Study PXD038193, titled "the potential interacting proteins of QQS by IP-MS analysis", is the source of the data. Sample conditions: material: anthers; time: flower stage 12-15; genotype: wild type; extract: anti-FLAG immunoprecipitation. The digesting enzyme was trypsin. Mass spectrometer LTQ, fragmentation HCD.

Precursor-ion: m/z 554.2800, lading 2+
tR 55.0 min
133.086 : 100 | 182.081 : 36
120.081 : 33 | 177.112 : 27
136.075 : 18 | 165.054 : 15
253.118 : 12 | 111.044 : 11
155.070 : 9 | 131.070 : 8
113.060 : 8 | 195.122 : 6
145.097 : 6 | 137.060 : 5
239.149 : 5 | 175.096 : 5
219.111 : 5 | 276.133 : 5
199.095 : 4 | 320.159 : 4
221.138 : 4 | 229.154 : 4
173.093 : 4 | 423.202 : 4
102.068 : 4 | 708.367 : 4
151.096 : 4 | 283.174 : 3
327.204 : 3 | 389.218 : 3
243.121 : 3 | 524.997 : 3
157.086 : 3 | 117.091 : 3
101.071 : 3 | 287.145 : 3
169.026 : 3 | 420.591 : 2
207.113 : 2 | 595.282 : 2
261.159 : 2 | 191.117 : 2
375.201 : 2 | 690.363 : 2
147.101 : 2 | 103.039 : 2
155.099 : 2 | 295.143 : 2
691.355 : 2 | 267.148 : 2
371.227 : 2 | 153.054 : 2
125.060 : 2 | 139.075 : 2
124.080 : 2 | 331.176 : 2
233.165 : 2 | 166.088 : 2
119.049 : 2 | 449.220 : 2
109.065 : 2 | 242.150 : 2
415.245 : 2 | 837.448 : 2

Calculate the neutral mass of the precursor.
1106.545 Da, found by subtracting 1.00728 from the m/z and multiplying the difference by 2.

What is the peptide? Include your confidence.
TAFFQLFAY
Conf.: 0.99

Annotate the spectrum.
182.08 y1 | 120.08 Imm-F | 136.08 Imm-Y | 253.12 y2 | 145.10 a2 | 320.16 b3 | 173.09 b2 | 423.20 FFQ internal | 708.37 b6 | 389.22 FQL internal | 101.07 Imm-Q | 595.28 b5 | 690.36 b6-H2O | 449.22 b4-H2O

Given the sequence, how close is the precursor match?
Error +1.6 ppm vs. calculated m/z 554.2791.